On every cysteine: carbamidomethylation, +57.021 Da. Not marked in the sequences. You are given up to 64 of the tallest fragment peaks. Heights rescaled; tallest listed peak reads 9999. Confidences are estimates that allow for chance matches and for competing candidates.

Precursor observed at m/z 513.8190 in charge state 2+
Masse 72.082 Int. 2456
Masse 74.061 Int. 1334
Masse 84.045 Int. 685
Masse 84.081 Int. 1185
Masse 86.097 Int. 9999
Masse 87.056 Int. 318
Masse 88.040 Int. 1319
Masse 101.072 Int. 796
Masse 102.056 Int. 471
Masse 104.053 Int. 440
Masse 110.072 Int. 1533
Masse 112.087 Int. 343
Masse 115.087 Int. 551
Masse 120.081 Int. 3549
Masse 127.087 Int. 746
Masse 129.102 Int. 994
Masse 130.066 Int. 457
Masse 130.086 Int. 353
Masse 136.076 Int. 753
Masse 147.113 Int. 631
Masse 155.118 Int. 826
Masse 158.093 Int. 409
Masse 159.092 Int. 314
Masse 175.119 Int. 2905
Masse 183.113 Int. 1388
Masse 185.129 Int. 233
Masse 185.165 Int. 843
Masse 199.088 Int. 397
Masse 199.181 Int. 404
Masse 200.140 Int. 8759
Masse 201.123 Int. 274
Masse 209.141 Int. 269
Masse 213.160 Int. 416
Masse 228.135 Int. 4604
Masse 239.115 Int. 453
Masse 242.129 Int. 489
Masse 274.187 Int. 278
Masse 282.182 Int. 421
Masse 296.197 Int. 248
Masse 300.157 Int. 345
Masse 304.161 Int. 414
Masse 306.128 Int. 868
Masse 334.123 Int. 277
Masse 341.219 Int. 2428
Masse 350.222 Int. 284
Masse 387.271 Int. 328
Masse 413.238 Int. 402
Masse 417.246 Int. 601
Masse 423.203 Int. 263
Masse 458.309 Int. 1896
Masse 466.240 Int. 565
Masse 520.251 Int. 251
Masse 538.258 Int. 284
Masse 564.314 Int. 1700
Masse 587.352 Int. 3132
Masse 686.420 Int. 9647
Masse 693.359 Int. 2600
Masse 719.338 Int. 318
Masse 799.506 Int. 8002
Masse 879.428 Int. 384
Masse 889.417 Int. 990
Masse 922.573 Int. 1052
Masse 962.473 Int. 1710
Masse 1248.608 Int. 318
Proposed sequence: NLIVEAIVR (prob. 0.99)
PTMs: none; Chemical formula: C46H83N13O13; Intensity explained: 64%; Species: Enterobacter cloacae; Order not shown by the fragments: N1-L2
Ion assignments:
mz,ion
72.08,V immonium
84.05,E-H2O immonium
86.10,L/I immonium
87.06,a1
102.06,E immonium
112.09,R-NH3 immonium
158.09,y1-NH3
175.12,y1
185.13,internal-AI
185.17,internal-IV-CO
200.14,a2
213.16,internal-IV
228.14,b2
274.19,y2
300.16,internal-VEA
341.22,b3
387.27,y3
413.24,internal-IVEA
458.31,y4
587.35,y5
686.42,y6
799.51,y7

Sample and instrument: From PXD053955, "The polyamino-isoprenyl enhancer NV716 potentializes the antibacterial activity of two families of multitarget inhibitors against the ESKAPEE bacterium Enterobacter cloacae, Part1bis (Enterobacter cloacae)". Sample species: Enterobacter cloacae. The sample: strain: ATCC 23355; material: cell lysate; extract: streptavidin enrichment of click-labelled proteins. Digest: trypsin. Data were collected on Q Exactive Plus. Fragment m/z values are singly charged equivalents where a charge could be assigned, and as recorded otherwise.